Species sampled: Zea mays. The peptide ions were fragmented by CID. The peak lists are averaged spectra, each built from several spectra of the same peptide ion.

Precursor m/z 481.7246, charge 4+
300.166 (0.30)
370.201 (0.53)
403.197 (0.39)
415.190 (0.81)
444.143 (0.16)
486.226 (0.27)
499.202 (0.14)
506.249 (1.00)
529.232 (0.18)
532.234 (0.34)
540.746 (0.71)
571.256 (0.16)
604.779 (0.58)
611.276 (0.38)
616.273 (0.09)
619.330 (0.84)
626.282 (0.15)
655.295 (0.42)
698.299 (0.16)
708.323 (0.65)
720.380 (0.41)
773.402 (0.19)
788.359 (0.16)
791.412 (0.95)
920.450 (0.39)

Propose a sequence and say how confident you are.
LWDAETGAC[Carbamidomethyl]EATLHGHR (confidence 0.99)

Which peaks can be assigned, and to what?
b2 at 300.166 | b3 at 415.190 | b4 at 486.226 | y4 at 506.249 | y9-NH3(2+) at 532.234 | y9(2+) at 540.746 | y11(2+) at 604.779 | y5 at 619.330 | y12(2+) at 655.295 | b6-H2O at 698.299 | y6 at 720.380 | y7-H2O at 773.402 | y7 at 791.412 | y8 at 920.450

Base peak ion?
The peak at m/z 506.249 comes from y4, that is, the last 4 residues (HGHR), charge 1+.

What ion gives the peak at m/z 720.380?
m/z 720.380: y6, the last 6 residues (TLHGHR), charge 1+.